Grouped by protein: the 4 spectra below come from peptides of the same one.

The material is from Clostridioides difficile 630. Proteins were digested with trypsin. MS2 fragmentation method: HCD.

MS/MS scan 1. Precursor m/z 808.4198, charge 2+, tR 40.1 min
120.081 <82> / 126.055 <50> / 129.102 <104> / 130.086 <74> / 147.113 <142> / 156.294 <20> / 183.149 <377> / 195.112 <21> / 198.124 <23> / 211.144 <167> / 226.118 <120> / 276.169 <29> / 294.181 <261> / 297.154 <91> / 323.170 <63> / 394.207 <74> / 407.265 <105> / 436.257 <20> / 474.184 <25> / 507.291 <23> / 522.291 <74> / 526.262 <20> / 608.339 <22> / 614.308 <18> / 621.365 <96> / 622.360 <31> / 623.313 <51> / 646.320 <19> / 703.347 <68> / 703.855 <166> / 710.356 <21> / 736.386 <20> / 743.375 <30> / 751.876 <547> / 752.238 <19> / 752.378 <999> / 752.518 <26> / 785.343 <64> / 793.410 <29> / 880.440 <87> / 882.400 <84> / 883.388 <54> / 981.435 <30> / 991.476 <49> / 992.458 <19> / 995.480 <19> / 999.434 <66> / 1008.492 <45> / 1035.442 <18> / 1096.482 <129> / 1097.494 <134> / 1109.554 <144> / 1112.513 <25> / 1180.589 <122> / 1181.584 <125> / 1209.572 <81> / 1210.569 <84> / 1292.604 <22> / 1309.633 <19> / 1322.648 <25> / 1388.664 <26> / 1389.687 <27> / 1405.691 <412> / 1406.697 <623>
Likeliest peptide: LPPQATQSGDVDIFK - confident
What each peak is: 1406.697 (y13+ iso1), 751.876 (y14++), 1405.691 (y13+), 183.149 (a2+), 294.181 (y2+), 211.144 (b2+), 1109.554 (y10+), 147.113 (y1+), 1181.584 (a12+), 1180.589 (y11+), 226.118 (internal PQ), 407.265 (y3+), 129.102 (y1-H2O+), 621.365 (y5+), 297.154 (internal PQA), 880.440 (b9+), 1210.569 (b12+ iso1), 120.081 (imm(F)), 1209.572 (b12+), 394.207 (internal PPQA), 130.086 (y1-NH3+), 522.291 (y4+), 703.347 (y13++), 323.170 (internal PPQ), 623.313 (internal PPQATQ), 991.476 (y9-NH3+), 1008.492 (y9+), 743.375 (y14-NH3++), 276.169 (y2-H2O+), 793.410 (y7+), 1388.664 (y13-NH3+), 1322.648 (b13+), 507.291 (b5+), 198.124 (internal PQ-CO), 608.339 (b6+), 195.112 (internal PP), 526.262 (internal PQATQ), 436.257 (b4+), 736.386 (b7+), 995.480 (b10+), 646.320 (y12-NH3++)

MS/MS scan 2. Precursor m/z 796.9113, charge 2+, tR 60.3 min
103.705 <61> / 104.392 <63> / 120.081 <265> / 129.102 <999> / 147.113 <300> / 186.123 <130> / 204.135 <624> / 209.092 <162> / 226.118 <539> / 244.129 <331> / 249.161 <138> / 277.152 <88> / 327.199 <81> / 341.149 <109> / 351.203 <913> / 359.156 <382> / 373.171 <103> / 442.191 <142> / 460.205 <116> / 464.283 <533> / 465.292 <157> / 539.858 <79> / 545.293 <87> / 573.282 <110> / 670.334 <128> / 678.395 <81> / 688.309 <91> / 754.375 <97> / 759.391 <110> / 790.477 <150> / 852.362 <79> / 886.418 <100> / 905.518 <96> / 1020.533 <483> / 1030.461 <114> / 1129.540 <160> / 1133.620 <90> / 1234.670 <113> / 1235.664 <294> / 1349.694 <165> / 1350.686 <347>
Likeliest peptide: DKDTIDDLNVIFGK - confident
What each peak is: 129.102 (y1-H2O+), 351.203 (y3+), 204.135 (y2+), 226.118 (b2-H2O+), 464.283 (y4+), 1020.533 (y9+), 359.156 (b3+), 244.129 (b2+), 147.113 (y1+), 120.081 (imm(F)), 1349.694 (y12+), 1129.540 (b10+), 790.477 (y7+), 442.191 (b4-H2O+), 186.123 (y2-H2O+), 460.205 (b4+), 1030.461 (b9+), 1234.670 (y11+), 573.282 (b5+), 341.149 (b3-H2O+), 905.518 (y8+), 688.309 (b6+), 1133.620 (y10+), 545.293 (a5+)

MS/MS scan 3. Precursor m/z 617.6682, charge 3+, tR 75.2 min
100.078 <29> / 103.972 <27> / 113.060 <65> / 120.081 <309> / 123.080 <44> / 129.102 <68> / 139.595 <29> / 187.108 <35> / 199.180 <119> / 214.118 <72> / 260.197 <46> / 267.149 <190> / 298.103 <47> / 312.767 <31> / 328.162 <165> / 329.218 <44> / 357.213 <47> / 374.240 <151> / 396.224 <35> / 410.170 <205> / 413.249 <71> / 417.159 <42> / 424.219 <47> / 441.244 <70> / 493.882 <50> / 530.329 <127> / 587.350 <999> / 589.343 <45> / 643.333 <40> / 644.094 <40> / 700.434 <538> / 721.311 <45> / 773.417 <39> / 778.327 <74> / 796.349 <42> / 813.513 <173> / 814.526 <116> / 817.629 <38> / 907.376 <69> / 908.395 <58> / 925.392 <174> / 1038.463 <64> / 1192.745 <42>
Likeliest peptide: FFDVTEGEILLGGVNIK - confident
What each peak is: 587.350 (y6+), 700.434 (y7+), 120.081 (imm(F)), 410.170 (b3+), 267.149 (a2+), 925.392 (b8+), 813.513 (y8+), 328.162 (internal GGVN), 374.240 (y3+), 530.329 (y5+), 214.118 (internal VN), 907.376 (b8-H2O+), 129.102 (y1-H2O+), 357.213 (y3-NH3+), 260.197 (y2+), 417.159 (internal TEGE), 796.349 (b7+)

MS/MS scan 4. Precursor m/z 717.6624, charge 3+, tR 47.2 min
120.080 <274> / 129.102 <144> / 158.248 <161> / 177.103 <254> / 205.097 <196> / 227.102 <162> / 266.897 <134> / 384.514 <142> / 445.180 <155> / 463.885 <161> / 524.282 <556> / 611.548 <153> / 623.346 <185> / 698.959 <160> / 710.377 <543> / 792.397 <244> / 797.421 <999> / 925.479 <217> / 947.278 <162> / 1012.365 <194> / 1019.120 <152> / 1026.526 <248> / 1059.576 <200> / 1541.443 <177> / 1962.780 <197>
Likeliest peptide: GFESM(ox)PESMITQSSVSYVR - fairly confident; alternatively GFESMPESM(ox)ITQSSVSYVR - doubtful
What each peak is under the best match: 797.421 (y7+), 524.282 (y4+), 710.377 (y6+), 120.080 (imm(F)), 177.103 (a2+), 1026.526 (y9+), 792.397 (y14++), 925.479 (y8+), 205.097 (b2+), 1012.365 (b9+), 623.346 (y5+), 227.102 (internal PE)

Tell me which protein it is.
ABC-type transport system, multidrug-family ATP-binding/permease (CD630_22110, Q186A1).

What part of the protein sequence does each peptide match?
DKDTIDDLNVIFGK (111-124), LPPQATQSGDVDIFK (150-164), GFESMPESMITQSSVSYVR (184-202), FFDVTEGEILLGGVNIK (553-569).

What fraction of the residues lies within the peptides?
The covered part amounts to 65 of 748 residues (9%).